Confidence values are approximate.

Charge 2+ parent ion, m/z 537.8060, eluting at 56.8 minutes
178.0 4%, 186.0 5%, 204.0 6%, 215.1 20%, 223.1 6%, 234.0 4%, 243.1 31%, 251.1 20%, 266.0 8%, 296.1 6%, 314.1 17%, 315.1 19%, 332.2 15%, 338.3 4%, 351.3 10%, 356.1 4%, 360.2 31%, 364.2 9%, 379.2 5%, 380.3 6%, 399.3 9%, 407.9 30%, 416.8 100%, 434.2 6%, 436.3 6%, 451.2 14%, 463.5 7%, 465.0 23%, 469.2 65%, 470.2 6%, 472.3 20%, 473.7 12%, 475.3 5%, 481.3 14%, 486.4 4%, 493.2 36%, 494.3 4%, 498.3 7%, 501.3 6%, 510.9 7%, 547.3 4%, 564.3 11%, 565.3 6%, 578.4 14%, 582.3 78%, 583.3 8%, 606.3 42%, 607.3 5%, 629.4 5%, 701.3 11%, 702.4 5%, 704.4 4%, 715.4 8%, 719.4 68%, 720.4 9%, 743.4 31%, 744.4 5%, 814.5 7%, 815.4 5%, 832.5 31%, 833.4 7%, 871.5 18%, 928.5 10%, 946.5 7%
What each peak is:
204.0: y2
332.2: y3
469.2: y4
582.3: y5
719.4: y6
360.2: y6++
832.5: y7
416.8: y7++
481.3: y8++
243.1: b2
356.1: b3
493.2: b4
606.3: b5
743.4: b6
871.5: b7
928.5: b8
186.0: y2-H2O
314.1: y3-H2O
315.1: y3-NH3
564.3: y5-H2O
701.3: y6-H2O
814.5: y7-H2O
472.3: y8-H2O++
338.3: b3-H2O
475.3: b4-H2O
215.1: a2
578.4: a5
715.4: a6
470.2: y4 13C
494.3: b4 13C
583.3: y5 13C
607.3: b5 13C
720.4: y6 13C
744.4: b6 13C
833.4: y7 13C
Proposed sequence: LELHIHQGK (near certain, 99%)
Formula: C48H79N15O13; Intensity explained: 76%; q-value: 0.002; Specificity: one end was not made by the enzyme; Order taken from the database: none

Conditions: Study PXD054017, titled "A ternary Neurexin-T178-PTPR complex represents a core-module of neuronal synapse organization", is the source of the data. The study's record names Mus musculus and Rattus norvegicus. The sample: material: brain membrane fraction; treatment: affinity purification with anti-NRX1-3; method: Orbitrap Elite, CID top10. Enzymatic digestion was performed using trypsin. Ion dissociation was performed by CID. Fragment m/z values are accurate only to about 0.5.